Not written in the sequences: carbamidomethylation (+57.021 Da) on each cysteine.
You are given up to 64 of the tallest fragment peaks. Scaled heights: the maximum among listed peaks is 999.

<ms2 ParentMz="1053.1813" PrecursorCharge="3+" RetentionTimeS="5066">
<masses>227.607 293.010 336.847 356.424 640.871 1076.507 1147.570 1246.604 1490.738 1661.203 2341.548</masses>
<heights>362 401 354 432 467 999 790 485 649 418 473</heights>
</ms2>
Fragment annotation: 1076.507 (y8), 1147.570 (y9 +A), 1246.604 (y10 +V), 1490.738 (y12 +PF)
ID: GIDCPIHVDAASGGFVAPFVAPDLQWDFR
Chance of being right: 0.60
Other contenders: another sequence or form - 0.40
Observed mass: 3156.522 Da

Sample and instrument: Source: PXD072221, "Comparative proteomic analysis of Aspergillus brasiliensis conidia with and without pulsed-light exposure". Taxon: Aspergillus brasiliensis CBS 101740. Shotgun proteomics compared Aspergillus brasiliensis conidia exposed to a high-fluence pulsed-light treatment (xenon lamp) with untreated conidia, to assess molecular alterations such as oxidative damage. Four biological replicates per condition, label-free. Proteins briefly migrated in SDS-PAGE, excised as a single band, cysteines alkylated, trypsin digested; label-free LC-MS/MS on a Q Exactive HF. The sample: strain: CBS 101740; material: conidia; treatment: pulsed light; dose: 1.24 J/cm2. Peptides were generated by digestion with trypsin. What were the spectra measured on? Q Exactive HF.